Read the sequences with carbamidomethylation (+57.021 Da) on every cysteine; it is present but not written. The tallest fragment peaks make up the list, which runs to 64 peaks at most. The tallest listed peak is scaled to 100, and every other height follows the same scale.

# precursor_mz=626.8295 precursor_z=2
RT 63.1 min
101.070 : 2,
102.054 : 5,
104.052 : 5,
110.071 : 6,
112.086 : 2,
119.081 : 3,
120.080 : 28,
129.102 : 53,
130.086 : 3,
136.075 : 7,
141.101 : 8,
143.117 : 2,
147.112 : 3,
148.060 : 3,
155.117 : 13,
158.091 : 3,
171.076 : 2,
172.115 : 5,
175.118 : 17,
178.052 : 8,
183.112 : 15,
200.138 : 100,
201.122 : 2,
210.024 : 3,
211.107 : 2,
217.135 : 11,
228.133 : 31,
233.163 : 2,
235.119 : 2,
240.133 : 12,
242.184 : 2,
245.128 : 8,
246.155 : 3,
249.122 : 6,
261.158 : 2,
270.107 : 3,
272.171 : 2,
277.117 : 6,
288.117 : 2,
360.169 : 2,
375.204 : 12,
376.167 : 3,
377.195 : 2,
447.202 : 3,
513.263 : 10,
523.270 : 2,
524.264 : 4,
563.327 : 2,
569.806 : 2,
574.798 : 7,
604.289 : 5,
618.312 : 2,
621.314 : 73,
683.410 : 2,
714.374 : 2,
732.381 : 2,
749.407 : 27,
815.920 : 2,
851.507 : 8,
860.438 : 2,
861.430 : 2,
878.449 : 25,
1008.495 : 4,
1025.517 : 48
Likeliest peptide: NIFEKPFMAR [0.99]
Bond coverage: 9 of 9; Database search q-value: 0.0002; Protein: Lactadherin (Mfge8, P21956); Location: 432-441; Organism: Mus musculus; Order not fixed by the main ion series: none
Peak identities: 175.118 (y1); 246.155 (y2); 377.195 (y3); 524.264 (y4); 621.314 (y5); 749.407 (y6); 878.449 (y7); 1025.517 (y8); 513.263 (y8++); 569.806 (y9++); 228.133 (b2); 375.204 (b3); 158.091 (y1-NH3); 360.169 (y3-NH3); 604.289 (y5-NH3); 732.381 (y6-NH3); 860.438 (y7-H2O); 861.430 (y7-NH3); 1008.495 (y8-NH3); 211.107 (b2-NH3); 200.138 (a2); 618.312 (prec-NH3++); 233.163 (IF-CO internal); 245.128 (PF internal); 249.122 (FE-CO internal); 261.158 (IF internal); 277.117 (FE internal); 376.167 (PFM internal); 447.202 (PFMA internal); 102.054 (imm. E); 104.052 (imm. M); 112.086 (imm. R-NH3); 120.080 (imm. F)

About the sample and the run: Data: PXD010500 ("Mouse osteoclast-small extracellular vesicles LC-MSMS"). organism=Mus musculus. Conditions of this sample: strain: RAW264.7; material: small extracellular vesicles from maturing osteoclasts; treatment: RANKL 100 ng/mL and M-CSF 10 ng/mL; medium: alpha-MEM with 10% FBS; extract: 100,000 g pellet, tryptic digest. Protease used: trypsin. The instrument was Q Exactive.